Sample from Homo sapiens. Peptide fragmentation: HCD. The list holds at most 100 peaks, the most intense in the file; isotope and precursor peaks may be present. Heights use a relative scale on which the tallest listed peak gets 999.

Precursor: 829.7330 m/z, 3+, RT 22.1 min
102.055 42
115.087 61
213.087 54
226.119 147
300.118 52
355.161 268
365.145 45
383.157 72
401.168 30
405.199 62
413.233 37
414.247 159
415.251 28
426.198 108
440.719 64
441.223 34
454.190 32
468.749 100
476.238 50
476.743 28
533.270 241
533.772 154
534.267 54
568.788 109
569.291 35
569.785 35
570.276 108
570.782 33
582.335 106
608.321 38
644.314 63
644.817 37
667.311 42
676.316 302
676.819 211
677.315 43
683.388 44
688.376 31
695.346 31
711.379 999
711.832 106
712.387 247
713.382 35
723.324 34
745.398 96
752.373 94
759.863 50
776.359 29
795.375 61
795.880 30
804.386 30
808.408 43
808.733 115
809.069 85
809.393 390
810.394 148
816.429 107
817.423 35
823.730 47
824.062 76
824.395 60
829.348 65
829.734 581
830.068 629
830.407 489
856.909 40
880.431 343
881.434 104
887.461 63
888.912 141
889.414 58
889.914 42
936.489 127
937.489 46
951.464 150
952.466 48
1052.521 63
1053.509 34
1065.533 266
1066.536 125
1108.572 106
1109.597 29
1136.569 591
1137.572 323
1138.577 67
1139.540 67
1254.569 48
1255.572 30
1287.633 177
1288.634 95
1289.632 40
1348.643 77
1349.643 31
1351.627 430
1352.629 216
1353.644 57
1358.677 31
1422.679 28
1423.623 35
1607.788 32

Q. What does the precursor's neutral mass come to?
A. 2486.177 Da, the result of (m/z minus 1.00728) times 3.

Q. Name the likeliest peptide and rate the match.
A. SRVAPAEPQEAPDSTAAGGSASKRM[Oxidation] [firm, 99%]

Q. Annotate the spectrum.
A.
* 711.379 = b7
* 830.068 = prec³⁺ M+1
* 1136.569 = b11
* 829.734 = prec³⁺
* 830.407 = prec³⁺ M+2
* 1351.627 = y14
* 809.393 = y8
* 880.431 = y9
* 1137.572 = b11 M+1
* 676.316 = y14²⁺
* 355.161 = internal EPQ
* 1065.533 = b10
* 712.387 = b7 M+1
* 533.270 = b10²⁺
* 1352.629 = y14 M+1
* 676.819 = y14²⁺ M+1
* 1287.633 = y14-CH4SO
* 414.247 = b4
* 533.772 = b10²⁺ M+1
* 951.464 = y10
* 810.394 = y8 M+1
* 226.119 = internal PQ
* 888.912 = y18²⁺
* 936.489 = b9
* 1066.536 = b10 M+1
* 568.788 = b11²⁺
* 570.276 = y12²⁺
* 426.198 = internal AEPQ
* 816.429 = y9-CH4SO
* 582.335 = b6
* 1108.572 = a11
* 711.832 = y15²⁺
* 881.434 = y9 M+1
* 468.749 = b9²⁺
* 745.398 = y8-CH4SO
* 1288.634 = y14-CH4SO M+1
* 752.373 = y7
* 1348.643 = b13
* 824.062 = prec-H2O³⁺ M+1
* 1138.577 = b11 M+2
* 1139.540 = y12
* 440.719 = y9²⁺
* 644.314 = y14-CH4SO²⁺
* 1052.521 = y11
* 405.199 = y8²⁺
* 795.375 = b16-H2O²⁺
* 824.395 = prec-H2O³⁺ M+2
* 889.414 = y18²⁺ M+1
* 1353.644 = y14 M+2
* 213.087 = internal PD
* 300.118 = internal PDS
* 759.863 = b15-H2O²⁺
* 476.238 = y10²⁺
* 1254.569 = y13
* 952.466 = y10 M+1
* 823.730 = prec-H2O³⁺
* 937.489 = b9 M+1
* 683.388 = a7
* 677.315 = y14²⁺ M+2
* 102.055 = Imm-E
* 889.914 = y18²⁺ M+2
* 667.311 = y14-H2O²⁺
* 856.909 = y18-CH4SO²⁺
* 1289.632 = y14-CH4SO M+2
* 608.321 = y5
* 644.817 = y14-CH4SO²⁺ M+1
* 569.291 = b11²⁺ M+1
* 441.223 = y9²⁺ M+1
* 570.782 = y12²⁺ M+1
* 1607.788 = b16
* 1349.643 = b13 M+1
* 695.346 = y6
* 688.376 = y7-CH4SO
* 1255.572 = y13 M+1
* 401.168 = internal PDST
* 795.880 = b16-H2O²⁺ M+1
* 804.386 = b16²⁺
* 776.359 = y16²⁺
* 1422.679 = y15
* 476.743 = y10²⁺ M+1
* 415.251 = b4 M+1

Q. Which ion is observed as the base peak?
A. mz=711.379; ion=b7; description=the first 7 residues (SRVAPAE), charge 1+